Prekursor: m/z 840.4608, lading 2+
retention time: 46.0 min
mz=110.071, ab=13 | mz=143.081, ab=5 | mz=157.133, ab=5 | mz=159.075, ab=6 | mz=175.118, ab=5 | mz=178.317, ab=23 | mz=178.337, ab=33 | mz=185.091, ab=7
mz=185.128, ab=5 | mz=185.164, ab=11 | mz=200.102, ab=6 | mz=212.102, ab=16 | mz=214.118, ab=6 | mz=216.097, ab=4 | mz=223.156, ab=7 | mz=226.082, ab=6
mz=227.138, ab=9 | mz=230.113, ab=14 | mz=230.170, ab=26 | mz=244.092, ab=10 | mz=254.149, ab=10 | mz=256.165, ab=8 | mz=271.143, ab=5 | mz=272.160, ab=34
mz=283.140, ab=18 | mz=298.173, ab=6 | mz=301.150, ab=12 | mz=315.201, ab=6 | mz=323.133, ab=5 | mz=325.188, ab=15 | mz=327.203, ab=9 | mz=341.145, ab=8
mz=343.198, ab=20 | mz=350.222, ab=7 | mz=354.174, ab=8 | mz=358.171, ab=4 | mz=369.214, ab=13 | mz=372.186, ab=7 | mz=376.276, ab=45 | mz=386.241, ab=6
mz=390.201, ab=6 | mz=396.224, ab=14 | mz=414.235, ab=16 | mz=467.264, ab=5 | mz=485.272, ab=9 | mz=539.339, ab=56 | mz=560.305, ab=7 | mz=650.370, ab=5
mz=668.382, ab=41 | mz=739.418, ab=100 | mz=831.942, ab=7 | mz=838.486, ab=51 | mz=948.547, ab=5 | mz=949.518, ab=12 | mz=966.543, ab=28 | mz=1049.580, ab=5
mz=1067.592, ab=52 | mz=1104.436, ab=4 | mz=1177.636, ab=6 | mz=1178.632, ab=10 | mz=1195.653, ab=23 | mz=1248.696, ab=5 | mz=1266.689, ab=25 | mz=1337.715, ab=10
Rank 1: SALAAAQTQVAEYK[+229.1629]
Conf.: confident
Other contenders: none close
Modifications: a TMT 6/10/11-plex tag on K14 | Monoisotopic mass: 1678.9093 Da | Cleavages seen: 12 of 13 | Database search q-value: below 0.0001 | From protein: Golgi integral membrane protein 4 (GOLIM4, O00461) | Location: 222-235 | Order taken from the database: S1-A2
Annotation: 376.28: y1 +K[+229.1629] | 539.34: y2 +Y | 668.38: y3 +E | 739.42: y4 +A | 838.49: y5 +V | 966.54: y6 +Q | 1067.59: y7 +T | 1195.65: y8 +Q | 1266.69: y9 +A | 1337.72: y10 +A | 159.08: b2 +SA | 272.16: b3 +L | 343.20: b4 +A | 414.24: b5 +A | 485.27: b6 +A | 650.37: y3-H2O | 949.52: y6-NH3 | 1049.58: y7-H2O | 1177.64: y8-H2O | 1178.63: y8-NH3 | 254.15: b3-H2O | 325.19: b4-H2O | 396.22: b5-H2O | 467.26: b6-H2O | 315.20: a4 | 386.24: a5 | 831.94: parent-NH3^2 | 143.08: int(AA) | 157.13: int(AL-CO) | 185.13: int(AL) | 200.10: int(AQ) | 212.10: int(QT-H2O) | 214.12: int(AAA) | 230.11: int(QT) | 256.17: int(ALA) | 283.14: int(AQT-H2O) | 301.15: int(AQT) | 327.20: int(ALAA) | 358.17: int(QTQ) | 372.19: int(AAQT) | 230.17: cleaved tag

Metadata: The sample derives from Homo sapiens. Recorded for this sample: material: cultured cells. The peptides come from proteins digested with trypsin. How were the spectra acquired? On Orbitrap Fusion Lumos, using HCD.